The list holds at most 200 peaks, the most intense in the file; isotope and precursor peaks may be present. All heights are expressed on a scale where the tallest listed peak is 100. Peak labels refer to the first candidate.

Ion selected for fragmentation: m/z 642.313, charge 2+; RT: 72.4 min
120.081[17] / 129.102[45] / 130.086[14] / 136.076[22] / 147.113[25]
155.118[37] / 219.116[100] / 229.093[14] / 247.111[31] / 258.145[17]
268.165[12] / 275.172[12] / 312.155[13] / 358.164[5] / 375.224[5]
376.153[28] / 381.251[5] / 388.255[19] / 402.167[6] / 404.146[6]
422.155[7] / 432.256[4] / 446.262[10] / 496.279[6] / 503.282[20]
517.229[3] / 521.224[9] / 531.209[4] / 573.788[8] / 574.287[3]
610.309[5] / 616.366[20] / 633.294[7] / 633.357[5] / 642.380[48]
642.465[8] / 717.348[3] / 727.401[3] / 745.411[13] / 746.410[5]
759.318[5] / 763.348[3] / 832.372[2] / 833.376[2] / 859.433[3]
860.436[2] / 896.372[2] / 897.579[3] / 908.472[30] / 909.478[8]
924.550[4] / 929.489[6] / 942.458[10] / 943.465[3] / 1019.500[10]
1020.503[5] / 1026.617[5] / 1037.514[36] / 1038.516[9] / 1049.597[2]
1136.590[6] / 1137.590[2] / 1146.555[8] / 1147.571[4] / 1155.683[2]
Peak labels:
147.113  y1
275.172  y2
388.255  y3
503.282  y4
616.366  y5
745.411  y6
908.472  y7
1037.514  y8
1136.590  y9
247.111  b2
376.153  b3
896.372  b7
129.102  y1-H2O
130.086  y1-NH3
258.145  y2-NH3
727.401  y6-H2O
1019.500  y8-H2O
312.155  b3-CH4SO
717.348  b6-CH4SO
832.372  b7-CH4SO
219.116  a2
404.146  EYE-H2O internal
422.155  EYE internal
521.224  VEYE internal
136.076  imm. Y
746.410  y6 isotope
833.376  b7-CH4SO isotope
909.478  y7 isotope
1020.503  y8-H2O isotope
1038.516  y8 isotope
1137.590  y9 isotope
Ranked matches:
1) M(ox)VEYEIDLQK 0.99
PTMs: oxidation on M1; Monoisotopic mass: 1282.6115 Da; Share of listed intensity explained: 66%; Backbone bonds with an ion: 9 of 9; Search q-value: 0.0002; Source protein: Poly [ADP-ribose] polymerase 1 (PARP1, P09874); Measured neutral mass: 1282.611 Da; Residues whose order the peaks leave open: none

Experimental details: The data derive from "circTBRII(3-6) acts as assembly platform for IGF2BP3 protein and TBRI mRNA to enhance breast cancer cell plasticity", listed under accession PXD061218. The sample was obtained from Homo sapiens. Sample details: strain: MDA-MB-231; material: cell lysate; extract: RNA pull-down with biotinylated antisense probe, on-bead tryptic digest. Enzymatic digestion was performed using trypsin. The peptide ions were fragmented by HCD; the mass spectrometer was Orbitrap Exploris 480.